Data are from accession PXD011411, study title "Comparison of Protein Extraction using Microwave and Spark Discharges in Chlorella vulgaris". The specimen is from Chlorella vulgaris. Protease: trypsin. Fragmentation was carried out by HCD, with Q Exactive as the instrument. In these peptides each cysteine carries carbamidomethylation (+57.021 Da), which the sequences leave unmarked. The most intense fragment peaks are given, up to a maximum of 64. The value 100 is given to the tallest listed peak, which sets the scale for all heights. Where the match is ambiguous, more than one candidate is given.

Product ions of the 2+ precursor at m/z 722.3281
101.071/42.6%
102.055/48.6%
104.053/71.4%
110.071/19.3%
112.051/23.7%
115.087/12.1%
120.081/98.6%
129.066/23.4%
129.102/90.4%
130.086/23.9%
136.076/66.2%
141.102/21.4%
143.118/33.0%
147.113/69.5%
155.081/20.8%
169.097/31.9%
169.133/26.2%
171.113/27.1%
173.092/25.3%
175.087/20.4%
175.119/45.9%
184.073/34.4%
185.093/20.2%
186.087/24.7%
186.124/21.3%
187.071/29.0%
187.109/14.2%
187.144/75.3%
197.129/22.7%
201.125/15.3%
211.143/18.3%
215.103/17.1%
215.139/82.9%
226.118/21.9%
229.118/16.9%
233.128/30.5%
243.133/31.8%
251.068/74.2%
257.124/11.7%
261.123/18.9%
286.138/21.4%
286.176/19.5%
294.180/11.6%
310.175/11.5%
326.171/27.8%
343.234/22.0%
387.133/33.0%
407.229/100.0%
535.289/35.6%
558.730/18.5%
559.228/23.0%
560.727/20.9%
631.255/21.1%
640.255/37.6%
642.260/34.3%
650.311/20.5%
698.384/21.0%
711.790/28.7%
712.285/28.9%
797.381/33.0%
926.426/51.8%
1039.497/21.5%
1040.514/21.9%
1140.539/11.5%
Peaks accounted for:
407.229,y3
120.081,immonium F
129.102,y1-H2O
104.053,immonium M
147.113,y1
136.076,immonium Y
926.426,y8
102.055,immonium E
535.289,y5
387.133,b4-H2O
797.381,y7
130.086,y1-NH3
226.118,internal GAP
1039.497,y9
650.311,y6
310.175,y2
1140.539,y10
Rank 1: N(deam)GMTIEFDGAPYK
Estimated probability: 0.95
PTMs: deamidation on N1
Formula: C64H94N14O22S
Calculated mass: 1442.6388 Da
Explained intensity: 39%
Species: Chlorella vulgaris